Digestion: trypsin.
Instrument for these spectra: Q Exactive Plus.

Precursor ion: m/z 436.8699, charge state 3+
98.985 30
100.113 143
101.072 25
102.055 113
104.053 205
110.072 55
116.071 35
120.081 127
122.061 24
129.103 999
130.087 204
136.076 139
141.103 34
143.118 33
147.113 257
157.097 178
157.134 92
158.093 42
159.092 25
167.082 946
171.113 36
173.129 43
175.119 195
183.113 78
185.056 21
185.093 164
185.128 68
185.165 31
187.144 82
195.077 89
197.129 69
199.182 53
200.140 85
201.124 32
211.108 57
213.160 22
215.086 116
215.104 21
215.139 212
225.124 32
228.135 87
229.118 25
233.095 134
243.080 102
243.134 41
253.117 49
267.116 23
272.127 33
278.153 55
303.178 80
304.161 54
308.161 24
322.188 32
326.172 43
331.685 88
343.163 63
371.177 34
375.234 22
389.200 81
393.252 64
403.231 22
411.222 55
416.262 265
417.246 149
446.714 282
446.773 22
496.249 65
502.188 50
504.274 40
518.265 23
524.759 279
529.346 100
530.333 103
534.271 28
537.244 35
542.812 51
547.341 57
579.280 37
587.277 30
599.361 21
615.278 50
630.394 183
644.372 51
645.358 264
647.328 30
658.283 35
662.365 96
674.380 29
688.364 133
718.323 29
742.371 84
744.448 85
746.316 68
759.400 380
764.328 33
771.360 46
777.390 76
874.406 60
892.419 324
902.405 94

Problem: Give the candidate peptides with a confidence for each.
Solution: EMGVDDDRLMK (confidence 0.99)

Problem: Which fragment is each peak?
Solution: 102.055 = a1, 104.053 = imm M, 129.103 = y1-H2O, 130.087 = y1-NH3, 147.113 = y1, 233.095 = a2, 243.080 = b2-H2O, 278.153 = y2, 331.685 = y5^2, 389.200 = y6^2, 446.714 = y7^2, 496.249 = y8^2, 502.188 = DDDR internal, 524.759 = y9^2, 547.341 = y4, 662.365 = y5, 777.390 = y6, 874.406 = y7-H2O, 892.419 = y7